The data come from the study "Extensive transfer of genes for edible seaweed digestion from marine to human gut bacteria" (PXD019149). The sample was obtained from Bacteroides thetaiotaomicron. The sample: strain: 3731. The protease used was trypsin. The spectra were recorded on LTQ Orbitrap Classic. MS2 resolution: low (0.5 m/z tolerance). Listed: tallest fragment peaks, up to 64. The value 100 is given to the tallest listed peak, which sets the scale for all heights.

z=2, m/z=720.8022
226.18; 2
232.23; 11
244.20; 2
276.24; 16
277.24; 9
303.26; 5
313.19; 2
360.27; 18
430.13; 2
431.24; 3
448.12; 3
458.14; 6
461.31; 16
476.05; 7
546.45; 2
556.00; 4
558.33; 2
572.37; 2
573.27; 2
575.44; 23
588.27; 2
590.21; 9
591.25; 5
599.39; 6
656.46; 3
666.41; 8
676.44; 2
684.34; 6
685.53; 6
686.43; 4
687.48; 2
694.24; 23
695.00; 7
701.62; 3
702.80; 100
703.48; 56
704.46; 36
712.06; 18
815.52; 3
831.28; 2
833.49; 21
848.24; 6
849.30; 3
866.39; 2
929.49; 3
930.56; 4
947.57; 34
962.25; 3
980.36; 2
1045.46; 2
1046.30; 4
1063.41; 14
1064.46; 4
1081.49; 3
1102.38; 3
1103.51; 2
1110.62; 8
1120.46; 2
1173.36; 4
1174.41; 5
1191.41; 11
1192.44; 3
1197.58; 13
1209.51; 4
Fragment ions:
b2-H2O 226.18
y2 232.23
b2 244.20
b3-H2O 313.19
y4 360.27
y5 461.31
y10²⁺ 556.00
y6-NH3 558.33
y6 575.44
b5-H2O or y11-H2O²⁺ 590.21
y11²⁺ 599.39
y12²⁺ 656.46
y7 704.46
parent-H2O²⁺ 712.06
y8-H2O 815.52
y8 833.49
b7 866.39
y9-H2O 929.49
y9-NH3 930.56
y9 947.57
b8 980.36
b9-H2O 1063.41
b9 1081.49
y10 1110.62
b10-H2O 1120.46
b11-H2O 1191.41
y11 1197.58
b11 1209.51
Match: ENSYNEENTGAGR
Assignment confidence: confident
Molecular formula: C56H85N19O26
Mass error: -1.0 ppm
Explained intensity: 46%
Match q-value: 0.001
Neutral mass: 1439.590 Da